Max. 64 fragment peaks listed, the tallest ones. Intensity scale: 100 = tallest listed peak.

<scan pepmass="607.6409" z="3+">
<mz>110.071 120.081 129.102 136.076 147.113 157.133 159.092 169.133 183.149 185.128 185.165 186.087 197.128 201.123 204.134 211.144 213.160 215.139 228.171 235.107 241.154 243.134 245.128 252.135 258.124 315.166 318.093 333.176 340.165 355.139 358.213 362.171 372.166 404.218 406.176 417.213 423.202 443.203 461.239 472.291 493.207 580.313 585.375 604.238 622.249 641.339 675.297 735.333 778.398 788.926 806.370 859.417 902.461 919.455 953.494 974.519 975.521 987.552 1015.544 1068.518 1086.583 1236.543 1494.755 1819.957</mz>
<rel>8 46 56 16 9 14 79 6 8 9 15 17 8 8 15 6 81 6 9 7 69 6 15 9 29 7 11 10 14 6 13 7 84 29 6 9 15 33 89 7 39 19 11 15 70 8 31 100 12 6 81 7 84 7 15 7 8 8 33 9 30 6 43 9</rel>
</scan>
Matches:
* KVPFISDDLALEC[Carbamidomethyl]EGK | 99%
Calculated monoisotopic mass: 1819.9026 Da; Mass error: -0.9 ppm; Cleavages seen: 11 of 15; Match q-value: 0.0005; Source protein: Photosystem I reaction center subunit N, chloroplastic (LOC104222818, A0A1U7W5F6); Protein positions: 140-155; Precursor neutral mass: 1819.901 Da; Stretches of unproven order: K1-V2, P3-F4, S6-D8
Fragment ions:
147.113	y1
204.134	y2
333.176	y3
493.207	y4
622.249	y5
735.333	y6
806.370	y7
919.455	y8
1236.543	y11
228.171	b2
472.291	b4
585.375	b5
902.461	b8
1015.544	b9
1086.583	b10
129.102	y1-H2O
315.166	y3-H2O
604.238	y5-H2O
211.144	b2-NH3
987.552	a9
318.093	SDD internal
358.213	PFI internal
675.297	PFISDD internal
120.081	imm. F

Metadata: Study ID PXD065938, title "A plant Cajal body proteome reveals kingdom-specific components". Taxonomy: Nicotiana benthamiana. Conditions of this sample: material: leaf nuclear fractions and isolated Cajal bodies; extract: fluorescence-activated sorted nuclei and particles, crosslink reversed; method: label-free, Orbitrap Exploris 480, top20 HCD; pooled peak list. For digestion, trypsin was used. Fragments with a clear isotope pattern were recalculated as singly charged ions.